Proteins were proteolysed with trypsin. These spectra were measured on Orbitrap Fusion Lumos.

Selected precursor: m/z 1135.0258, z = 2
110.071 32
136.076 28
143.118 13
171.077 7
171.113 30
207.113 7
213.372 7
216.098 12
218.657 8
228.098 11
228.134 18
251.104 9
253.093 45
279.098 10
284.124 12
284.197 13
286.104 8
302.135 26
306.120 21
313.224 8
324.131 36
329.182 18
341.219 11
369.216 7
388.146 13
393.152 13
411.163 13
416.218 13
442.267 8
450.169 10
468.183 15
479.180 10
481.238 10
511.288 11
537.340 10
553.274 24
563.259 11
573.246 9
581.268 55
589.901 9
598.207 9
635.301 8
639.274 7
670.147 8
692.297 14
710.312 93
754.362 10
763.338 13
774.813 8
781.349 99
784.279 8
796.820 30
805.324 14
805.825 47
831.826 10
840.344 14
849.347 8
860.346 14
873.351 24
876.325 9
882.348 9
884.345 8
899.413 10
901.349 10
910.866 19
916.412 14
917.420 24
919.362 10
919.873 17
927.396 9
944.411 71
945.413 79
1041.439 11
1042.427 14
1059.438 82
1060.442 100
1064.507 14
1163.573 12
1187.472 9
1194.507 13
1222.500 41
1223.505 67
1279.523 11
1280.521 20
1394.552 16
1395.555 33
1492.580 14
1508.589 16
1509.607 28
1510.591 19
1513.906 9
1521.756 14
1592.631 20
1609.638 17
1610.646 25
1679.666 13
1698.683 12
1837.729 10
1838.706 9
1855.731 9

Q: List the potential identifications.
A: {"HDASGLEAYDYGDNTSTGLGLL": 0.90}

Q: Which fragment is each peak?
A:
110.071	immonium H
136.076	immonium Y
143.118	int. GL-28
171.113	int. GL
216.098	int. NT
228.134	int. GLG
251.104	int. YD-28
253.093	b2
279.098	int. YD
284.197	y3-18
306.120	b3-18
324.131	b3
329.182	int. ASGL
341.219	int. GLGL
388.146	int. GDNT
393.152	b4-18
411.163	b4
450.169	b5-18
468.183	b5
479.180	int. EAYD
553.274	a6
563.259	b6-18
581.268	b6
692.297	b7-18
710.312	b7
763.338	b8-18
781.349	b8
805.324	b15^2
916.412	a9
919.362	b18-17^2
944.411	b9
945.413	b9 isotope
1059.438	b10
1060.442	b10 isotope
1194.507	a11
1222.500	b11
1279.523	b12
1394.552	b13
1508.589	b14
1609.638	b15
1610.646	b15 isotope
1837.729	b18-17

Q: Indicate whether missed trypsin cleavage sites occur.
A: Missed sites: 0.

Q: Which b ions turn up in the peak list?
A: b2, b3, b4, b5, b6, b7, b8, b9, b10, b11, b12, b13, b14 and b15.

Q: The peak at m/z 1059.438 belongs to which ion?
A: The m/z 1059.438 peak is b10, meaning the first 10 residues (HDASGLEAYD), charge 1+.